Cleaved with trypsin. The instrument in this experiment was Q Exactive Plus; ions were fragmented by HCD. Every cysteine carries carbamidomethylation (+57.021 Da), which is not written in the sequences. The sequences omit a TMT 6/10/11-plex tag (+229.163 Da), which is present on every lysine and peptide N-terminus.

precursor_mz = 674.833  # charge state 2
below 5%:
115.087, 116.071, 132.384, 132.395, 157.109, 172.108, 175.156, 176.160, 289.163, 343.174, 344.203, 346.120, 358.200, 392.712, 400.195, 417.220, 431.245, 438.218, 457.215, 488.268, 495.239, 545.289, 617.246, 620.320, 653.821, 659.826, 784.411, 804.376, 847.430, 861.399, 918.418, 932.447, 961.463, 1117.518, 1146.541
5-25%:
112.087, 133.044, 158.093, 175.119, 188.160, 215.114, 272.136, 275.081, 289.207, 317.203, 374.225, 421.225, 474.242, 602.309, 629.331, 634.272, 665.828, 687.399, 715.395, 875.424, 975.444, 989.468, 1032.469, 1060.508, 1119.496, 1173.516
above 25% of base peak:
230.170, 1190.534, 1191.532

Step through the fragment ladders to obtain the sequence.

The precursor sits at m/z 674.833 with charge 2+, so the neutral mass is 1347.651 Da.

y-ion series, C-terminus onward, starting at 19.018 (water plus a proton):
y1 175.119: +156.101 = R
y ion 289.163: +114.044 = maybe N, or G + G
y ion 417.220: +128.057 = a gap that could be Q, or A + G
y ion 474.242: +57.022 = G
y ion 634.272: +160.030 = C(+57.02)
y ion 804.376: +170.104 = a gap that could be A + V, or G + L/I
y ion 861.399: +57.023 = G
y ion 918.418: +57.019 = G
y ion 975.444: +57.026 = G
y ion 1032.469: +57.025 = G
From the end of the y ladder to the whole peptide (MH+): 316.19 = S with the terminal +229.16

We read the b series from the N-terminus, starting from a proton (1.007):
b1 317.203: +316.196 = S with the terminal +229.16
b2 374.225: +57.022 = G
b3 431.245: +57.020 = G
b4 488.268: +57.023 = G
b5 545.289: +57.021 = G
b6 602.309: +57.020 = G
b7 715.395: +113.086 = L/I
b8 875.424: +160.029 = C(+57.02)
b9 932.447: +57.023 = G
b10 989.468: +57.021 = G
b11 1060.508: +71.040 = A
b12 1117.518: +57.010 = G
From the last b ion up to MH+ less water: 213.13 = a gap that could be G + R, or N + V

Joining the ladders at b 1117.518 and y 175.119: 57.03 = G

The peptide that matches is SGGGGGICGGAGGR, with a calculated mass of 1347.652 Da. Caveat: nothing in these steps tells L from I.

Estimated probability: 99%
Fragment matches: whole tag (230.170), y13 (1032.469), b7 (715.395), parent-H2O 2+ (665.828), b6 (602.309), y1-NH3 (158.093), y1 (175.119), b1 (317.203), y3-NH3 (272.136), b10 (989.468), a7 (687.399), b8 (875.424), immonium R-NH3 (112.087), y2-NH3 (215.114), b11 (1060.508), a1 (289.207), y6 (474.242), y7 (634.272), y12 (975.444), immonium C(cam) (133.044), CGG internal (275.081), b2 (374.225), y3 (289.163), b5 (545.289), y6-NH3 (457.215), y10 (861.399), y11 (918.418), b3 (431.245), y7-NH3 (617.246), a8 (847.430), b12 (1117.518), y5-NH3 (400.195), b9 (932.447), y4-NH3 (343.174), CGGA internal (346.120), b4 (488.268), y9 (804.376), y5 (417.220), y1-H2O (157.109)